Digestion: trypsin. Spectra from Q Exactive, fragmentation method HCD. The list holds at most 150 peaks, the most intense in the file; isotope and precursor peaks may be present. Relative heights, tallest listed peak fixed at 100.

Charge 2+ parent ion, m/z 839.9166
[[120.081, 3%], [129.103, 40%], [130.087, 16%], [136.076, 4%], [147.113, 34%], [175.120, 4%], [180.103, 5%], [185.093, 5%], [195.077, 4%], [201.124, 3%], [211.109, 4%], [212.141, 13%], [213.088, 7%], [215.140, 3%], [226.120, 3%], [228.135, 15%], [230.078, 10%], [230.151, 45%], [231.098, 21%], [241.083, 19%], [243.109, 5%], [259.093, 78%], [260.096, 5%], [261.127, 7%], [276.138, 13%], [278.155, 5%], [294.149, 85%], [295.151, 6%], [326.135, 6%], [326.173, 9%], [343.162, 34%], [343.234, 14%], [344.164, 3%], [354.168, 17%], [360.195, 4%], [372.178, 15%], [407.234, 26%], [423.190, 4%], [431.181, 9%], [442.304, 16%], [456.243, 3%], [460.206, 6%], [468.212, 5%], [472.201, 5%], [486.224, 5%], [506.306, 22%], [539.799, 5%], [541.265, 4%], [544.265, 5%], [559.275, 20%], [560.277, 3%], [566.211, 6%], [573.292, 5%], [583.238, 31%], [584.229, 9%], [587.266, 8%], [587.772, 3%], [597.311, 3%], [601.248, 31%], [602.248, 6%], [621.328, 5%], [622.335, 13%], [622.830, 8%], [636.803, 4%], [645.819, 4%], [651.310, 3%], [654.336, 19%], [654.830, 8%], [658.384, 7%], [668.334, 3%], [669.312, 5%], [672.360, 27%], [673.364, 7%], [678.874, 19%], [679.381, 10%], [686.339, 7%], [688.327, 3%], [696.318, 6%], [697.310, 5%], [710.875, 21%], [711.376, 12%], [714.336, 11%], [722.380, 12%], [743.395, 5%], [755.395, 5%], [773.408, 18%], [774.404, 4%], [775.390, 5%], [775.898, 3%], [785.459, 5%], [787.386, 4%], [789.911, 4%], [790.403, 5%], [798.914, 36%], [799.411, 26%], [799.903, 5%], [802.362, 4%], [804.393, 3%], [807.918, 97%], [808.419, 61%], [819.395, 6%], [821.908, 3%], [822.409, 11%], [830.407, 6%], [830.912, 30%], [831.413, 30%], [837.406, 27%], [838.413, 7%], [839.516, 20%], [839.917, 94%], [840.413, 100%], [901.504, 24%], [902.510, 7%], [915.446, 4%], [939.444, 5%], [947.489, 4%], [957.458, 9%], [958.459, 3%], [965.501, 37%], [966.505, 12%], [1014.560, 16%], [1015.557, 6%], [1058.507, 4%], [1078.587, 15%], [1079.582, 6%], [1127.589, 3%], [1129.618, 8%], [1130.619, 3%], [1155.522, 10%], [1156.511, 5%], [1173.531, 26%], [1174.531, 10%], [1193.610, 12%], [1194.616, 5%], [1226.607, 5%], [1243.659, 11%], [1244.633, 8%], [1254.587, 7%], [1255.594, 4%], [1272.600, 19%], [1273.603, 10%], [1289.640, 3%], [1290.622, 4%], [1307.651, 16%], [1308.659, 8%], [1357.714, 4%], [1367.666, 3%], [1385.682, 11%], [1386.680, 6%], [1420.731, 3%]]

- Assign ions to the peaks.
  129.103 y1-H2O, 130.087 y1-NH3, 147.113 y1, 228.135 internal IN, 230.078 internal ND, 230.151 y2-CH4SO, 231.098 a2, 241.083 b2-H2O, 259.093 b2, 260.096 b2 M+1, 261.127 internal IM[+15.9949], 276.138 y2-H2O, 294.149 y2, 295.151 y2 M+1, 343.162 internal IND, 343.234 y3-CH4SO, 344.164 internal IND M+1, 354.168 b3-H2O, 360.195 internal VIM[+15.9949], 372.178 b3, 407.234 y3, 431.181 internal DTDV, 442.304 y4-CH4SO, 460.206 internal KDTD, 468.212 b4-H2O, 486.224 b4, 506.306 y4, 539.799 y9++, 583.238 b5-H2O, 584.229 b5-NH3, 587.266 b10++, 587.772 b10++ M+1, 597.311 y10++, 601.248 b5, 602.248 b5 M+1, 621.328 y5, 622.335 y11-CH4SO++, 636.803 b11++, 645.819 y11-NH3++, 654.336 y11++, 658.384 y6-CH4SO, 678.874 y12-CH4SO++, 679.381 y12-CH4SO++ M+1, 686.339 a6, 696.318 b6-H2O, 697.310 b6-NH3, 710.875 y12++, 711.376 y12++ M+1, 714.336 b6, 722.380 y6, 743.395 y13-CH4SO++, 773.408 y7-CH4SO, 774.404 y7-CH4SO M+1, 775.390 y13++, 775.898 y13++ M+1, 807.918 precursor-CH4SO++, 808.419 precursor-CH4SO++ M+1, 819.395 y7-H2O, 830.912 precursor-H2O++, 831.413 precursor-H2O++ M+1, 837.406 y7, 838.413 y7 M+1, 839.917 precursor++, 840.413 precursor++ M+1, 901.504 y8-CH4SO, 902.510 y8-CH4SO M+1, 939.444 b8-H2O, 947.489 y8-H2O, 957.458 b8, 958.459 b8 M+1, 965.501 y8, 966.505 y8 M+1, 1058.507 b9, 1078.587 y9, 1079.582 y9 M+1, 1129.618 y10-CH4SO, 1130.619 y10-CH4SO M+1, 1155.522 b10-H2O, 1156.511 b10-NH3, 1173.531 b10, 1174.531 b10 M+1, 1193.610 y10, 1194.616 y10 M+1, 1243.659 y11-CH4SO, 1254.587 b11-H2O, 1255.594 b11-H2O M+1, 1272.600 b11, 1273.603 b11 M+1, 1289.640 y11-H2O, 1290.622 y11-NH3, 1307.651 y11, 1308.659 y11 M+1, 1367.666 b12-H2O, 1385.682 b12, 1386.680 b12 M+1, 1420.731 y12

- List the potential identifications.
  EEINDIKDTDVIM[+15.9949]K
Confidence: very high, 99%

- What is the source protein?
  Cyclic GMP-AMP synthase (CGAS, Q8N884), residues 286 to 299.

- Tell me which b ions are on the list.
  b2, b3, b4, b5, b6, b8, b9, b10, b11 and b12.

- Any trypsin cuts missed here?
  The count is 1, after K7.

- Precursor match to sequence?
  The error is +3.3 ppm relative to the theoretical m/z of 839.9138.